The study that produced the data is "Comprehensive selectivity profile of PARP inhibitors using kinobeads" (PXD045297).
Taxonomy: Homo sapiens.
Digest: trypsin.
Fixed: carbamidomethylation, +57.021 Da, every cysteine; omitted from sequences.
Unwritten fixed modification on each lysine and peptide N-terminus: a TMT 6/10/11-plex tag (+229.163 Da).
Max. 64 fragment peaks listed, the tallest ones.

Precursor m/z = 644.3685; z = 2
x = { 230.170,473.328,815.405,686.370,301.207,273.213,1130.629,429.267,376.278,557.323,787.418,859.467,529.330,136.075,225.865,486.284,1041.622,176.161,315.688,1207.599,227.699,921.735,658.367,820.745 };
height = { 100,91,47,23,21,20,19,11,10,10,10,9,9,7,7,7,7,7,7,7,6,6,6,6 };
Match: AQGAEEPK (prob. 99%)
Modifications: only the fixed ones
Calculated monoisotopic mass: 1286.7236 Da
Explained intensity: 81%
Backbone bonds with an ion: 7 of 7
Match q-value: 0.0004
Taxon: Homo sapiens
Termini: one end was not made by the enzyme
Residues the ladder does not order: none
What each peak is:
230.17 → intact tag
273.21 → a1
301.21 → b1
376.28 → y1
429.27 → b2
473.33 → y2
486.28 → b3
529.33 → a4
557.32 → b4
686.37 → b5
787.42 → a6
815.41 → b6
859.47 → y6